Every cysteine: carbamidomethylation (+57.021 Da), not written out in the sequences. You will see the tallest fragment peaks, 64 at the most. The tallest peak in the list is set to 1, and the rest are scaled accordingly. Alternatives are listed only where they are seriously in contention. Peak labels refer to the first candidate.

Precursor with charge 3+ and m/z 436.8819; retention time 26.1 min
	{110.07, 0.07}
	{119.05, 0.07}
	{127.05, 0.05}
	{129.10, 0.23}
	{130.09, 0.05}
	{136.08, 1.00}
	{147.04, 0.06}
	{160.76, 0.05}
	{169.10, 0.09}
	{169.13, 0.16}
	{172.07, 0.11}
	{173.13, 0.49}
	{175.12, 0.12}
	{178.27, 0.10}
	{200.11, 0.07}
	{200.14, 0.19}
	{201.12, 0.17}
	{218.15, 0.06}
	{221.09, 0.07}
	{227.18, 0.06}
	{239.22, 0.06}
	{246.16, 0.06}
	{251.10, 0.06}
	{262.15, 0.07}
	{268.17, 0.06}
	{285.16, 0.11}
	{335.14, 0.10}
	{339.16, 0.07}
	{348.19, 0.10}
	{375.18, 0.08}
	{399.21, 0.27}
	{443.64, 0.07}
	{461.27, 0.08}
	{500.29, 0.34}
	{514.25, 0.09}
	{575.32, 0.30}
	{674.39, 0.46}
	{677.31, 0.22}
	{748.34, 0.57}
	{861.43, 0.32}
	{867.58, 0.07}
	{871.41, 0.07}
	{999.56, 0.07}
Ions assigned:
175.12	y1 +R
262.15	y2 +S
399.21	y3 +H
200.11	y3++
514.25	y4 +D
677.31	y5 +Y
339.16	y5++
748.34	y6 +A
861.43	y7 +I
221.09	b2 +YG
335.14	b3 +N
172.07	internal GN
227.18	internal II
285.16	internal GNI
110.07	H immonium
136.08	Y immonium
ID: YGNIIAYDHSR
Confidence in the match: almost certain
Theoretical neutral mass: 1307.6258 Da
Precursor mass error: -1.5 ppm
Intensity explained: 48%
Backbone bonds with an ion: 9 of 10

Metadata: Organism: Homo sapiens. Sample details: strain: RPMI8226; material: myeloma cell line immunoprecipitate; genotype: transfected with HA-EZH2 plasmid; treatment: anti-HA immunoprecipitation (bait HA-EZH2); extract: anti-HA immunoprecipitate, SDS-PAGE gel band, trypsin digest. The proteins were cleaved with trypsin. MS/MS on LTQ Orbitrap, fragmentation by HCD.